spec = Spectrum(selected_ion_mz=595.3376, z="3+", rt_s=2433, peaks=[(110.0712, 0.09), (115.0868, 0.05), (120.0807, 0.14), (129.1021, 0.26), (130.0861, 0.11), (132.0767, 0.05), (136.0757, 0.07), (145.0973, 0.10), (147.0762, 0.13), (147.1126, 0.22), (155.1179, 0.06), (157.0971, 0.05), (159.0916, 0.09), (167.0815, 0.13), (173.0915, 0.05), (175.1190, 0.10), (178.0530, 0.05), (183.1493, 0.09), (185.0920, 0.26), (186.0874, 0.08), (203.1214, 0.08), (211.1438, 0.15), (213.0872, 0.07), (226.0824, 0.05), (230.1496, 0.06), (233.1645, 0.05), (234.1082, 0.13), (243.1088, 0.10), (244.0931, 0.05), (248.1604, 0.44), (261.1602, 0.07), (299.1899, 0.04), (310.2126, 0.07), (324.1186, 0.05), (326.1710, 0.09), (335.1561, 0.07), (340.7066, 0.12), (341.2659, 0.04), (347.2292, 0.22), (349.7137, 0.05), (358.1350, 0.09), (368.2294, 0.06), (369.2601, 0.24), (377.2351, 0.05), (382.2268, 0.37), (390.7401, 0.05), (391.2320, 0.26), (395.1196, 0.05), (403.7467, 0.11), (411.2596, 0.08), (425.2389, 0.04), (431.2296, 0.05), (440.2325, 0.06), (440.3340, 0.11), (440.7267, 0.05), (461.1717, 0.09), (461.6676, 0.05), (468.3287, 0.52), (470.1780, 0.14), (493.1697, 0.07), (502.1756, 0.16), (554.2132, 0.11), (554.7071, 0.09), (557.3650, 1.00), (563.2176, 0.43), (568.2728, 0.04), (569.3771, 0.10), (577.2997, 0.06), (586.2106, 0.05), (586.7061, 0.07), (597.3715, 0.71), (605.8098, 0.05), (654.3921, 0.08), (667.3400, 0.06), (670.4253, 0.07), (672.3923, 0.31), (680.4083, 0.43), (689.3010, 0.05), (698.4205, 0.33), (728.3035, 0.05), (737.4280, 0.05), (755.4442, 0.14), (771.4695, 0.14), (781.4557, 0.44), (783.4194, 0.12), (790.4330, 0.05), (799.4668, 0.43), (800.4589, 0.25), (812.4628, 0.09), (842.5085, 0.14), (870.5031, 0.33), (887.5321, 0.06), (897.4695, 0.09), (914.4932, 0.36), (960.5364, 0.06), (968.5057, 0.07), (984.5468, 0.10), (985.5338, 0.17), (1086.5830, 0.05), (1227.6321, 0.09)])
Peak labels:
147.1126  y1+
248.1604  y2+
347.2292  y3+
557.3650  y5+
672.3923  y6+
914.4932  y8+
985.5338  y9+
1086.5830  y10+
369.2601  b3+
468.3287  b4+
597.3715  b5+
299.1899  b5++
698.4205  b6+
349.7137  b6++
799.4668  b7+
870.5031  b8+
984.5468  b9+
1227.6321  b11+
129.1021  y1-H2O+
130.0861  y1-NH3+
230.1496  y2-H2O+
783.4194  y7-NH3+
897.4695  y8-NH3+
968.5057  y9-NH3+
680.4083  b6-H2O+
340.7066  b6-H2O++
781.4557  b7-H2O+
391.2320  b7-H2O++
605.8098  b11-NH3++
341.2659  a3+
440.3340  a4+
569.3771  a5+
670.4253  a6+
771.4695  a7+
842.5085  a8+
145.0973  internal TA-CO
173.0915  internal TA
183.1493  internal PL-CO
185.0920  internal DP-CO
186.0874  internal AN
211.1438  internal PL
213.0872  internal DP
243.1088  internal NQ
244.0931  internal QD
310.2126  internal PLV
326.1710  internal DPL
358.1350  internal NQD
411.2596  internal PLVT
425.2389  internal DPLV
First choice: RLVVETTANQDPLVTK (prob. 0.99)
PTMs: none; Formula: C77H134N22O26; Calculated mass: 1782.9840 Da; Backbone bonds with an ion: 12 of 15; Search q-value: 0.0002; Precursor neutral mass: 1782.991 Da

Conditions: Conditions of this sample: organism: Brassica napus; material: rapeseed protein isolate; extract: alkaline extraction, acid precipitation, soluble at pH 7.2, ultrafiltration 3 kDa. Digestion protease: trypsin. How were the spectra acquired? On Orbitrap Exploris 480, using HCD.